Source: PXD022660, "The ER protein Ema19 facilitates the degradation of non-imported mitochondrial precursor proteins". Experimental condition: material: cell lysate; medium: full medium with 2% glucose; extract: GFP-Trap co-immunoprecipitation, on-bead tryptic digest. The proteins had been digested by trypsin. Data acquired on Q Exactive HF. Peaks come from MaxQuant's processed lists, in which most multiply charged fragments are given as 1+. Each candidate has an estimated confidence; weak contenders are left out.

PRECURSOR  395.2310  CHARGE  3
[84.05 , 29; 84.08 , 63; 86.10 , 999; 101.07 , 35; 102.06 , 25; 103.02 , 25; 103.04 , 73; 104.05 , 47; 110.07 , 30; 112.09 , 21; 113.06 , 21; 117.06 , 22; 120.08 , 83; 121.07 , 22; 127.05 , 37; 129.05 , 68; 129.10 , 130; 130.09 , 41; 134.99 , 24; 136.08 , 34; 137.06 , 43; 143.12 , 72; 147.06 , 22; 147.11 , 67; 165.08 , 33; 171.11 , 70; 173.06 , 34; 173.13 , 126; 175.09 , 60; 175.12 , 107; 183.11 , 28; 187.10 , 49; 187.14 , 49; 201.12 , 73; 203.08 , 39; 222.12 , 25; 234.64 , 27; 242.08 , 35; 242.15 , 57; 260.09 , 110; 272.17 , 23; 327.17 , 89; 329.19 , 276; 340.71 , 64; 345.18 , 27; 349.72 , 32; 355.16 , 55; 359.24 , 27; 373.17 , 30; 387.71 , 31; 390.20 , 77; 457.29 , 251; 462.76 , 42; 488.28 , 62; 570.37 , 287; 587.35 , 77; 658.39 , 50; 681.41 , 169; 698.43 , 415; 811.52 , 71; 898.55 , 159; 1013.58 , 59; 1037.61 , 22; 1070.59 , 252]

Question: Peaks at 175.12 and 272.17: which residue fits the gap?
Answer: The two peaks differ by 97.05; this matches proline (P), residue mass 97.05.

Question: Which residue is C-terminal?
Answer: The residue is arginine (R).

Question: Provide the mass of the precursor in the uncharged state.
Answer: 1182.671 Da = 3 × (m/z − 1.00728).

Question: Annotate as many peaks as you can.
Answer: 84.05 [imm Q-NH3] | 84.08 [imm K-NH3] | 86.10 [imm L/I] | 101.07 [imm Q] | 112.09 [imm R-NH3] | 143.12 [a(2)] | 171.11 [b(2)] | 173.06 [internal GD] | 173.13 [internal SI-CO] | 175.12 [y(1)] | 183.11 [internal SI-H2O] | 201.12 [internal SI] | 242.08 [internal GDS-H2O] | 242.15 [internal IQ] | 260.09 [internal GDS] | 272.17 [y(2)] | 329.19 [y(3)] | 345.18 [a(4)] | 349.72 [y(6)^2] | 355.16 [b(4)-H2O] | 373.17 [b(4)] | 457.29 [y(4)] | 570.37 [y(5)] | 681.41 [y(6)-NH3] | 698.43 [y(6)] | 811.52 [y(7)] | 898.55 [y(8)] | 1013.58 [y(9)] | 1070.59 [y(10)]

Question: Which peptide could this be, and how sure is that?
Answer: IGDSIQIKGPR (prob. 0.99)

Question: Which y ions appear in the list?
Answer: y1, y2, y3, y4, y5, y6, y7, y8, y9 and y10.

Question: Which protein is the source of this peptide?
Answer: NADH-cytochrome b5 reductase 1 (CBR1, P38626, Saccharomyces cerevisiae), residues 126 to 136.

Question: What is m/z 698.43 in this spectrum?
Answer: m/z 698.43 is assigned as y(6), that is, the last 6 residues (QIKGPR), charge 1+.

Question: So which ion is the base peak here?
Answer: At m/z 86.10 the ion is imm L/I, which denotes the immonium ion of leucine or isoleucine.